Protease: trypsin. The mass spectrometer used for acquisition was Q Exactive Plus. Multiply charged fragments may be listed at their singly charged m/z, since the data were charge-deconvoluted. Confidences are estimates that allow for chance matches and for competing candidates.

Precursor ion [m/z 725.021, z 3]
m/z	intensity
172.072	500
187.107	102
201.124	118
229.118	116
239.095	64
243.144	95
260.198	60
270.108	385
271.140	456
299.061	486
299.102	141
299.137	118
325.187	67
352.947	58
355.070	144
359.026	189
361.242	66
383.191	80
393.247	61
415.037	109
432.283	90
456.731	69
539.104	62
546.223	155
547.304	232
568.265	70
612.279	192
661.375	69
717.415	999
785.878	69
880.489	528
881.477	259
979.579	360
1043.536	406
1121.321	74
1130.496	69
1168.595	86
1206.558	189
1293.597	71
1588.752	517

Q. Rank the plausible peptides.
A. GNVVTNPGDLM[Dioxidation]YYGIDATIK
Probability: 0.90
Alternative assignments: -

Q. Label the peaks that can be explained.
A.
- 260.198: y2
- 361.242: y3
- 432.283: y4
- 547.304: y5
- 717.415: y7
- 880.489: y8
- 1043.536: y9
- 1206.558: y10
- 1588.752: y14
- 172.072: b2
- 271.140: b3
- 1130.496: b11
- 1293.597: b12
- 785.878: y14-H2O(2+)
- 568.265: b6-NH3
- 243.144: a3
- 201.124: int. VT
- 229.118: int. DL
- 270.108: int. PGD
- 383.191: int. PGDL
- 546.223: int. PGDLM[Dioxidation]

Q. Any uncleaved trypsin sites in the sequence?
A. No missed cleavages.

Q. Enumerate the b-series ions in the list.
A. b2, b3, b11 and b12.

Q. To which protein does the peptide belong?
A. Thrombospondin type 3 repeat-containing protein (SAMN05444388_109118, A0A1M5S404), residues 111 to 130.

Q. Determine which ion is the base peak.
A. m/z 717.415 is identified as y7, representing the last 7 residues (GIDATIK), charge 1+.